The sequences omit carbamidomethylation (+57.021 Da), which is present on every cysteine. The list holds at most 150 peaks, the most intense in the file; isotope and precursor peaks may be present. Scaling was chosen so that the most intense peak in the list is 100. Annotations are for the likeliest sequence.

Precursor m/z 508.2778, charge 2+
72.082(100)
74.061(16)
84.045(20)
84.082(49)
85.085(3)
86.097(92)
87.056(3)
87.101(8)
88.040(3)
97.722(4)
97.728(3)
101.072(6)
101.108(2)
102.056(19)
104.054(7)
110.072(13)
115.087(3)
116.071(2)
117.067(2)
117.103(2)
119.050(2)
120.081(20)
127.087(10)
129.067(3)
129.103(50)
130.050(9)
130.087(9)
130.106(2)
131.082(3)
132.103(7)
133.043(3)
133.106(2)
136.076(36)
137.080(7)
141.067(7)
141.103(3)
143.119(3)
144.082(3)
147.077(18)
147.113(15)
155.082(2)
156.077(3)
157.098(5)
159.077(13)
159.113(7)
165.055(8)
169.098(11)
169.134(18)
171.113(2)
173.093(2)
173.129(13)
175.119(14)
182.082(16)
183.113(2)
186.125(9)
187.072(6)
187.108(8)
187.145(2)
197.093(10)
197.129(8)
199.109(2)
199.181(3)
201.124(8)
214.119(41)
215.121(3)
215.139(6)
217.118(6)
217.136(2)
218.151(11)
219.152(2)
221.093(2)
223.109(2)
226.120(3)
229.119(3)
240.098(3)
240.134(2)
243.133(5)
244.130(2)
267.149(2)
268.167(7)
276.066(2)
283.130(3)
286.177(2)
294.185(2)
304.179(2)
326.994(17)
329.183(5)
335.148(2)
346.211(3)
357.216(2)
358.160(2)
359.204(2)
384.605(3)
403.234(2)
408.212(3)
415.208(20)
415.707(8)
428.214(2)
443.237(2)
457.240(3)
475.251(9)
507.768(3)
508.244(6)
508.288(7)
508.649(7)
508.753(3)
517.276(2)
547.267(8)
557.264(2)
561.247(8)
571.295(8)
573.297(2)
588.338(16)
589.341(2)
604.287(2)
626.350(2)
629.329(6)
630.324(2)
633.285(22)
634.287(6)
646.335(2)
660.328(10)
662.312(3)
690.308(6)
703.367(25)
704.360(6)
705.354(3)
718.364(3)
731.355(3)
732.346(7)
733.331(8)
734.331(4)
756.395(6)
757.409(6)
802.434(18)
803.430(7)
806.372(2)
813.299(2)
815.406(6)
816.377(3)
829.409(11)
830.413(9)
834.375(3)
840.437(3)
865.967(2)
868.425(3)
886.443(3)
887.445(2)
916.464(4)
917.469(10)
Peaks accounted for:
- 147.113: y1 +K
- 218.151: y2 +A
- 346.211: y3 +Q
- 475.251: y4 +E
- 588.338: y5 +I
- 703.367: y6 +D
- 802.434: y7 +V
- 214.119: b2 +VN
- 428.214: b4 +VD
- 129.103: y1-H2O
- 130.087: y1-NH3
- 201.124: y2-NH3
- 329.183: y3-NH3
- 457.240: y4-H2O
- 197.093: b2-NH3
- 186.125: a2
- 358.160: DIE internal
- 72.082: imm V
- 84.045: imm E-H2O
- 84.082: imm K-NH3
- 86.097: imm L/I
- 87.056: imm N
- 88.040: imm D
- 101.072: imm Q
- 101.108: imm K
- 102.056: imm E
- 85.085: imm K-NH3 M+1
- 87.101: imm L/I M+1
- 130.106: y1-H2O M+1
- 215.121: b2 M+1
- 219.152: y2 M+1
- 589.341: y5 M+1
Top candidate: VNVDIEQAK 0.99
Mods: none | Bonds covered: 7 of 8 | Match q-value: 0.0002 | Protein: ATP-citrate synthase (NEMVEDRAFT_v1g211386, A7SFA3) | Residues: 72-80 | Protein's organism: Nematostella vectensis | Neutral mass: 1014.541 Da | Order not fixed by the main ion series: V1-N2

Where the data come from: Origin (species): Nematostella vectensis. Sample conditions: material: whole polyps (3 females pooled); strain: North Carolina population; treatment: control (20 °C, normal conditions). Protease: trypsin. Instrument: Q Exactive; fragmentation: HCD.